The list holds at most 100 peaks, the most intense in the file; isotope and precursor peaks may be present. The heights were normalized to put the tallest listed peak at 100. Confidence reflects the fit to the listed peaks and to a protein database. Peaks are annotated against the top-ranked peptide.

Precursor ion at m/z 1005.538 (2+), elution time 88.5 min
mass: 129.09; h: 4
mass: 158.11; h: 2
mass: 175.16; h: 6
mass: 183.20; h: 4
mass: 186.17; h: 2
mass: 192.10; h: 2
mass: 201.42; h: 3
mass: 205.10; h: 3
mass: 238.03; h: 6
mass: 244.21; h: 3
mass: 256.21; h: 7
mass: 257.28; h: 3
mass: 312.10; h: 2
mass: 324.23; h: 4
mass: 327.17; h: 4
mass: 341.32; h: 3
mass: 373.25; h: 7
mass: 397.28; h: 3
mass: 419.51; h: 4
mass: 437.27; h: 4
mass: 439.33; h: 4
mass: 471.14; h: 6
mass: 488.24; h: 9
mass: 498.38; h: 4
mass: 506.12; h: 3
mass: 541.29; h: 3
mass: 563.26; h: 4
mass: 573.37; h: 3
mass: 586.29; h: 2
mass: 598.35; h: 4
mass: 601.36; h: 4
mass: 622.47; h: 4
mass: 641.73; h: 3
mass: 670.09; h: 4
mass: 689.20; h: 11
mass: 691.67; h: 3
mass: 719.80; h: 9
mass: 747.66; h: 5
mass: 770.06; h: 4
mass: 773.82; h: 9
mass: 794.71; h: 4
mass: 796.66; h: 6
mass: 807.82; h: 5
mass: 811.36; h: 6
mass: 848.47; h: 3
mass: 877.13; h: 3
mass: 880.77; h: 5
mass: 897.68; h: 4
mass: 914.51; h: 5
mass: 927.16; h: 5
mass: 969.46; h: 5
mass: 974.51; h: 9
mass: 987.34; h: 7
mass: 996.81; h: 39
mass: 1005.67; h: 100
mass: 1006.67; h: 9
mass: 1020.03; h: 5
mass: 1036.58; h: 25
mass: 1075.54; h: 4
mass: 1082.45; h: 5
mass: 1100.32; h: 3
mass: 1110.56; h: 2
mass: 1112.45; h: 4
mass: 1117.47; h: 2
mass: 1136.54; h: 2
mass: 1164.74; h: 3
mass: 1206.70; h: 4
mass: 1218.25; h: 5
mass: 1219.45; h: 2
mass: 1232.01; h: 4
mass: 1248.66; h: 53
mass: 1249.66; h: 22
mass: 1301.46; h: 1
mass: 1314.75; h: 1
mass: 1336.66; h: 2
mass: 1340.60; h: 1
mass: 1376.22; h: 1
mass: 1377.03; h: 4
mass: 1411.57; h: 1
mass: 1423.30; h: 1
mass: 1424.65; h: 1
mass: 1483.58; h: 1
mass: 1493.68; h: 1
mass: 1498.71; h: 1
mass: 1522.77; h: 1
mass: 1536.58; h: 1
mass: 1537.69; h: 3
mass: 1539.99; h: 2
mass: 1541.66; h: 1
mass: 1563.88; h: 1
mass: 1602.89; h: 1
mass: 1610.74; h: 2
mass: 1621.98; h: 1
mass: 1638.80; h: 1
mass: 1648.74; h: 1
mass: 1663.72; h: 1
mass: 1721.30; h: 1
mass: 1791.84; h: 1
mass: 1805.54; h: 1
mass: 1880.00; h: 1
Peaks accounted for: 158.11: y1-NH3, 175.16: y1, 238.03: b2-H2O, 373.25: y3, 488.24: y4 or b4-H2O, 506.12: b4, 601.36: y5, 689.20: y13²⁺, 796.66: y15²⁺, 811.36: y7, 974.51: b8, 996.81: prec-H2O²⁺, 1036.58: y10, 1110.56: b10-H2O, 1248.66: y12, 1249.66: y12 M+1, 1522.77: b14
Call: (ac)-VNYSQKPDGPAPIIDVVR (90%)
Modified residues: acetylation on the N-terminus
Chemical formula: C90H144N24O28
Monoisotopic mass: 2009.0582 Da
Share of listed intensity explained: 37%
From protein: Large ribosomal subunit protein uL15 (rpl27a, Q6P2M0)
Location: 88-105
Stretches of unproven order: V1-Y3, P7-D8, G9-A11, P12-I13

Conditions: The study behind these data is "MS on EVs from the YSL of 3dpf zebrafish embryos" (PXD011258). Species of origin: Danio rerio. Sample conditions: material: extracellular vesicles. Cleavage enzyme: trypsin. MS2 spectra: HCD, acquired on LTQ Orbitrap. Fragment m/z values are accurate only to about 0.5.